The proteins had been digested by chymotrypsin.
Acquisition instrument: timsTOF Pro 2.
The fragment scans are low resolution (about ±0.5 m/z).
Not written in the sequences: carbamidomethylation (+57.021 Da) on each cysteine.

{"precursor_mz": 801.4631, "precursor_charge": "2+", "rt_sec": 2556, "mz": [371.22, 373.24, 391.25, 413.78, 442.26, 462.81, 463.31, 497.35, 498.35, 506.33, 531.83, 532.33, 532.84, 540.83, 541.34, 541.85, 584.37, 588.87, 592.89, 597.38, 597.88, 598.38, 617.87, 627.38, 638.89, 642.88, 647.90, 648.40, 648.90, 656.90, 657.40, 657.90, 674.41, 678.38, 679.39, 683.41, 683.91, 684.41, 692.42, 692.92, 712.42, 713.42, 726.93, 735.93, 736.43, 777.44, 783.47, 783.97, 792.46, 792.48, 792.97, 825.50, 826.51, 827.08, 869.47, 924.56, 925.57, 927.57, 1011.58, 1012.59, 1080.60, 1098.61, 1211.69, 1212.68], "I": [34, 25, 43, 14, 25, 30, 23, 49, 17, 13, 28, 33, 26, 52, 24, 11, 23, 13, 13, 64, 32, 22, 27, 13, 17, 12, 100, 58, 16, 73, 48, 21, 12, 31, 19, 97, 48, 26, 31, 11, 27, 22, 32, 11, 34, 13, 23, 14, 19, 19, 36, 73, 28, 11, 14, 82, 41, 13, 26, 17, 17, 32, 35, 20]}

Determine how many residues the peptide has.
Residue count: 15.

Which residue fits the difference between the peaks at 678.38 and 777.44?
The gap amounts to 99.06; the matching residue is valine (V) at residue mass 99.07.

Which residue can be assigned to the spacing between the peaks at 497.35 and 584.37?
A residue mass of 87.03, that of serine (S), matches the observed gap of 87.02.

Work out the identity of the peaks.
y4 = 391.25, y7 +SSI = 678.38, y8 +V = 777.44, b4 = 497.35, b5 +S = 584.37, b6 +Q = 712.42, b7 +I = 825.50, b8 +V = 924.56, b9 +S = 1011.58, b10 +S = 1098.61, b11 +I = 1211.69, b12²⁺ +T = 656.90, b13²⁺ +A = 692.42, y4-H2O = 373.24, b10-H2O = 1080.60, prec-H2O²⁺ = 792.46, b4 isotope = 498.35, b7 isotope = 826.51, b8 isotope = 925.57, b9 isotope = 1012.59, b11 isotope = 1212.68

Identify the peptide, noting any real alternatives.
NRLISQIVSSITASL
Reliability: 99%
Runners-up: n/a

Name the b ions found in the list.
b4, b5, b6, b7, b8, b9, b10, b11, b12 and b13.

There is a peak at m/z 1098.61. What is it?
That peak, m/z 1098.61, is b10: the first 10 residues (NRLISQIVSS), charge 1+.